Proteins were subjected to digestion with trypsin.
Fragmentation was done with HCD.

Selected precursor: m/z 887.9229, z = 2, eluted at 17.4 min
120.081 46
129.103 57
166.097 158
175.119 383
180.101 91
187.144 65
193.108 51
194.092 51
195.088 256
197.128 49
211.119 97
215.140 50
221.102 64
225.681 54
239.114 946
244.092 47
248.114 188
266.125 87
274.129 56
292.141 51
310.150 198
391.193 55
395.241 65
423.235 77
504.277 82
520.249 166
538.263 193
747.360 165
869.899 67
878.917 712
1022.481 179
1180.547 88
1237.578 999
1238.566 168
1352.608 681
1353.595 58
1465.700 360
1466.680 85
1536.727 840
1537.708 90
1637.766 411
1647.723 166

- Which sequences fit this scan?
  HTAIDGGTFQNEITDR
Confidence: 99%

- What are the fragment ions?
  y11 1237.578
b2 239.114
y14 1536.727
precursor-H2O++ 878.917
y12 1352.608
y15 1637.766
y1 175.119
y13 1465.700
b3 310.150
b5 538.263
y8 1022.481
b5-H2O 520.249
y6 747.360
a2 211.119
y10 1180.547
y4 504.277
b4 423.235
int. IT-CO 187.144
a4 395.241
b2-H2O 221.102
y3 391.193
b3-H2O 292.141
int. IT 215.140
int. IT-H2O 197.128
int. NE 244.092
imm F 120.081

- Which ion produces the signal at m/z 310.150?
  At m/z 310.150 the ion is b3, which denotes the first 3 residues (HTA), charge 1+.

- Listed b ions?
  b2, b3, b4 and b5.

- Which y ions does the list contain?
  y1, y3, y4, y6, y8, y10, y11, y12, y13, y14 and y15.

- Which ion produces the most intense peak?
  The ion at m/z 1237.578 is y11, corresponding to the last 11 residues (GGTFQNEITDR), charge 1+.